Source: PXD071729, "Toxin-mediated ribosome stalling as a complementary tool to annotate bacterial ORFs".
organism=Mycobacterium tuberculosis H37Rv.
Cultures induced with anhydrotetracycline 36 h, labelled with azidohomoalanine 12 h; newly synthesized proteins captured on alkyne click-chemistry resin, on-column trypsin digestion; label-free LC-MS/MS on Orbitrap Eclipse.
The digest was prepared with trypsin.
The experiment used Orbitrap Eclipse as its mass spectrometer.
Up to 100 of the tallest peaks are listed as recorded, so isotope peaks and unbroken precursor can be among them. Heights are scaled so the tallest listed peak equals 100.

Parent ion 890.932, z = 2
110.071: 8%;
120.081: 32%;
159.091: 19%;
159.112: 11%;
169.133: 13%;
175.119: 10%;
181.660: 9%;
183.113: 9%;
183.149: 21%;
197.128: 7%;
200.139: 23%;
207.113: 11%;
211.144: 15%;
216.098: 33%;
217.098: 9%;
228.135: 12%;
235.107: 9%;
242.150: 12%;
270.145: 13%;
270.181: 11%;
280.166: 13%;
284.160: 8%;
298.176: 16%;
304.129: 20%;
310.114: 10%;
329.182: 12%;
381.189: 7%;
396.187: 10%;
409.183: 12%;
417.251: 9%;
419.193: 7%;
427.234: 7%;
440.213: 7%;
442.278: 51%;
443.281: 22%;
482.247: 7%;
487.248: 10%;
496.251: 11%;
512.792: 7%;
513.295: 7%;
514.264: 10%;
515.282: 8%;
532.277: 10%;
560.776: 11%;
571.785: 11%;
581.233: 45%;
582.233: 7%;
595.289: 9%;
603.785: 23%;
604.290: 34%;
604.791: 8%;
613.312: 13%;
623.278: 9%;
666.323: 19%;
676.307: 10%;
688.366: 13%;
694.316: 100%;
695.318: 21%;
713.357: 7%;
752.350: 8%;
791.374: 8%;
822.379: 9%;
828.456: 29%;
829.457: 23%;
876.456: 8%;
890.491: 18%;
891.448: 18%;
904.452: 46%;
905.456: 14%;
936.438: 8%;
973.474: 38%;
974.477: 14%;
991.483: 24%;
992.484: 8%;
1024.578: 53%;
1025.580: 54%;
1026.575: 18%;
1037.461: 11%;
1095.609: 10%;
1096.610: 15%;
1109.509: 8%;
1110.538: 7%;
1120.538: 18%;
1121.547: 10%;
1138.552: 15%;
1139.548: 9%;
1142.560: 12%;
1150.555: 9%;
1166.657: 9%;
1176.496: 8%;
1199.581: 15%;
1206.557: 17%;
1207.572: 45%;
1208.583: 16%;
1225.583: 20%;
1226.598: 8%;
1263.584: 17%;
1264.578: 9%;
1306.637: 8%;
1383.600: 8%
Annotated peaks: y1 = 175.119 | y11 = 1109.509 | y12 = 1206.557 | y12^2 = 603.785 | y13 = 1263.584 | y12-CH4SO = 1142.560 | y12-CH4SO^2 = 571.785 | y13-CH4SO = 1199.581 | F immonium = 120.081 | W immonium = 159.091 | y12^2 iso1 = 604.290 | y12^2 iso2 = 604.791 | y13 iso1 = 1264.578
First choice: LAWFGPPMSAASM(+15.99)ATAR (more likely than not, 70%) / LAWFGPPM(+15.99)SAASMATAR (less likely, 20%)
Positional isomers that this scan does not fully resolve.
Likely also present: AEGDAAGGNQFTGVNLAAPVGTIDPVAR/3 at m/z 890.12, with y4 = 442.278 | y8 = 828.456 | y10 = 1024.578 | y12 = 1166.657 | b13 = 1176.496